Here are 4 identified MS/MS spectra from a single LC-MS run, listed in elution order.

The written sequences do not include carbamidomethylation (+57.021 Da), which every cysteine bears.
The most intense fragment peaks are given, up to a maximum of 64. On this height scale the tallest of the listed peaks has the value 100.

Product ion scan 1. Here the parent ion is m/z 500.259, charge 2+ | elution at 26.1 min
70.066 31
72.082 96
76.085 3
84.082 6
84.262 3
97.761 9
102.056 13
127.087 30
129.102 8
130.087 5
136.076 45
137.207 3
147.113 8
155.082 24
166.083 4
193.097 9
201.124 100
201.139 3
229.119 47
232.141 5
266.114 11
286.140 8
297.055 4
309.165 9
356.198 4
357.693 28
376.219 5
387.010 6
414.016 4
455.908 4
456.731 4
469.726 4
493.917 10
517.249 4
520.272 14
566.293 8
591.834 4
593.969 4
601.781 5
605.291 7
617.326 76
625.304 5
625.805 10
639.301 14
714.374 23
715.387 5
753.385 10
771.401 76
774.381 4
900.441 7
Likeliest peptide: VEGPPGSTQK, near certain
Annotated peaks:
70.066 31 P immonium
72.082 96 V immonium
76.085 3 unassigned
84.082 6 K-NH3 immonium
84.262 3 unassigned
97.761 9 unassigned
102.056 13 E immonium
127.087 30 GP-CO internal
129.102 8 y1-H2O
130.087 5 y1-NH3
136.076 45 unassigned
137.207 3 unassigned
147.113 8 y1
155.082 24 GP internal
166.083 4 unassigned
193.097 9 unassigned
201.124 100 a2
201.139 3 unassigned
229.119 47 b2
232.141 5 unassigned
266.114 11 unassigned
286.140 8 b3
297.055 4 unassigned
309.165 9 y6++
356.198 4 unassigned
357.693 28 y7++
376.219 5 y3
387.010 6 unassigned
414.016 4 unassigned
455.908 4 unassigned
456.731 4 unassigned
469.726 4 unassigned
493.917 10 unassigned
517.249 4 unassigned
520.272 14 y5
566.293 8 unassigned
591.834 4 unassigned
593.969 4 unassigned
601.781 5 unassigned
605.291 7 unassigned
617.326 76 y6
625.304 5 unassigned
625.805 10 unassigned
639.301 14 unassigned
714.374 23 y7
715.387 5 unassigned
753.385 10 y8-H2O
771.401 76 y8
774.381 4 unassigned
900.441 7 y9

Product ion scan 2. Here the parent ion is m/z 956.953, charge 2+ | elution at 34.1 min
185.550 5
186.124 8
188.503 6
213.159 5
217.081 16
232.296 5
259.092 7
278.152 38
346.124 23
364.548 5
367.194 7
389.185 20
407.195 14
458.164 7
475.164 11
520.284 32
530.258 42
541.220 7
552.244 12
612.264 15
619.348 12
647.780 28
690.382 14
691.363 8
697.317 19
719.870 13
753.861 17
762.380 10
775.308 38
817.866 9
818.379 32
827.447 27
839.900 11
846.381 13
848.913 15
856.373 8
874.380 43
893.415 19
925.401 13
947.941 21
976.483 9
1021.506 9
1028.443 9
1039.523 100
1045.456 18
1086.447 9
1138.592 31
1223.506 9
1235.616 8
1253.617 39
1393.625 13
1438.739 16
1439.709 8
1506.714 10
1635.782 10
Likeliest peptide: TDEEGKDVPDHAVLEMK, near certain
Annotated peaks:
185.550 5 unassigned
186.124 8 GK internal
188.503 6 unassigned
213.159 5 VL internal
217.081 16 b2
232.296 5 unassigned
259.092 7 EE internal
278.152 38 y2
346.124 23 b3
364.548 5 unassigned
367.194 7 unassigned
389.185 20 y3-H2O
407.195 14 y3
458.164 7 unassigned
475.164 11 b4
520.284 32 y4
530.258 42 unassigned
541.220 7 unassigned
552.244 12 unassigned
612.264 15 b11++
619.348 12 y5
647.780 28 b12++
690.382 14 y6
691.363 8 y12++
697.317 19 b13++
719.870 13 y13++
753.861 17 b14++
762.380 10 unassigned
775.308 38 b7
817.866 9 unassigned
818.379 32 b15++
827.447 27 y7
839.900 11 y15-H2O++
846.381 13 a8
848.913 15 y15++
856.373 8 b8-H2O
874.380 43 b8
893.415 19 unassigned
925.401 13 unassigned
947.941 21 precursor-H2O++
976.483 9 unassigned
1021.506 9 y9-H2O
1028.443 9 unassigned
1039.523 100 y9
1045.456 18 unassigned
1086.447 9 b10
1138.592 31 y10
1223.506 9 b11
1235.616 8 y11-H2O
1253.617 39 y11
1393.625 13 b13
1438.739 16 y13
1439.709 8 unassigned
1506.714 10 b14
1635.782 10 unassigned

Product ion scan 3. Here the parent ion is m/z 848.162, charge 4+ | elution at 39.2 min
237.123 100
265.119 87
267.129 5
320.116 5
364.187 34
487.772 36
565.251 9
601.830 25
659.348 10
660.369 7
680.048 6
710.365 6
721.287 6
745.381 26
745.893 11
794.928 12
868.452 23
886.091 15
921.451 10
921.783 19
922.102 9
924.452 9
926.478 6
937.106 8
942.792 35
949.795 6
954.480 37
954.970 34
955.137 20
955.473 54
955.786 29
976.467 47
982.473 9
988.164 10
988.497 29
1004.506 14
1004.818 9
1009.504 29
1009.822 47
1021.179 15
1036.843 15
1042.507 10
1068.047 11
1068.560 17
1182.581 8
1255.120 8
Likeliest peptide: TYVVTGNM[+15.9949]GSNDKVGDFVATDLDTGRPSTTVR, very likely
Annotated peaks:
237.123 100 a2
265.119 87 b2
267.129 5 unassigned
320.116 5 unassigned
364.187 34 b3
487.772 36 y9++
565.251 9 unassigned
601.830 25 y11++
659.348 10 y12++
660.369 7 y6
680.048 6 unassigned
710.365 6 unassigned
721.287 6 unassigned
745.381 26 y14++
745.893 11 unassigned
794.928 12 y15++
868.452 23 y16++
886.091 15 unassigned
921.451 10 unassigned
921.783 19 unassigned
922.102 9 unassigned
924.452 9 unassigned
926.478 6 unassigned
937.106 8 unassigned
942.792 35 y27+++
949.795 6 unassigned
954.480 37 y18++
954.970 34 unassigned
955.137 20 unassigned
955.473 54 unassigned
955.786 29 unassigned
976.467 47 y28+++
982.473 9 unassigned
988.164 10 unassigned
988.497 29 unassigned
1004.506 14 unassigned
1004.818 9 unassigned
1009.504 29 y29+++
1009.822 47 unassigned
1021.179 15 unassigned
1036.843 15 unassigned
1042.507 10 y30+++
1068.047 11 y20++
1068.560 17 unassigned
1182.581 8 y22++
1255.120 8 unassigned

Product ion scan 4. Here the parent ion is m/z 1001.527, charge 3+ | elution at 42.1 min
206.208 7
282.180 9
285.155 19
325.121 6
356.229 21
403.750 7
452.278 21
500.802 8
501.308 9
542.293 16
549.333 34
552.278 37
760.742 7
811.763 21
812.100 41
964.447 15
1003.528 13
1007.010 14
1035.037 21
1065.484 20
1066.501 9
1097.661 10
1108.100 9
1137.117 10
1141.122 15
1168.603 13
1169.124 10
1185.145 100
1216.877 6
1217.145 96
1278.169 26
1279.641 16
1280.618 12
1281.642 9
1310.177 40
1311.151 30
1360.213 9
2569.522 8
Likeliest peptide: GGLGVGEPGPLGGGGSGGPQM[+15.9949]GLPPPPPALRPR, very likely
Annotated peaks:
206.208 7 unassigned
282.180 9 PAL internal
285.155 19 b4
325.121 6 unassigned
356.229 21 unassigned
403.750 7 y7++
452.278 21 y8++
500.802 8 y9++
501.308 9 y9++ isotope
542.293 16 unassigned
549.333 34 y10++
552.278 37 b7-H2O
760.742 7 unassigned
811.763 21 unassigned
812.100 41 unassigned
964.447 15 unassigned
1003.528 13 unassigned
1007.010 14 unassigned
1035.037 21 y22++
1065.484 20 unassigned
1066.501 9 unassigned
1097.661 10 y10
1108.100 9 unassigned
1137.117 10 unassigned
1141.122 15 unassigned
1168.603 13 y25++
1169.124 10 unassigned
1185.145 100 y26-CH4SO++
1216.877 6 unassigned
1217.145 96 y26++
1278.169 26 y28-CH4SO++
1279.641 16 unassigned
1280.618 12 unassigned
1281.642 9 y27++
1310.177 40 y28++
1311.151 30 unassigned
1360.213 9 unassigned
2569.522 8 unassigned

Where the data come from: The sample comes from Homo sapiens. The study asks which intracellular pathways PD1 engagement targets in primary human T cells, using phosphoproteomics and PKCθ co-immunoprecipitation. These runs are PKCθ immunoprecipitates from CD4 T cells triggered with TCR-stimulatory beads carrying PDL1 (PD1 triggering) or a control protein (TACI). Recorded for this sample: material: primary CD4 T cells; extract: anti-PKCθ immunoprecipitation. The digestion used trypsin.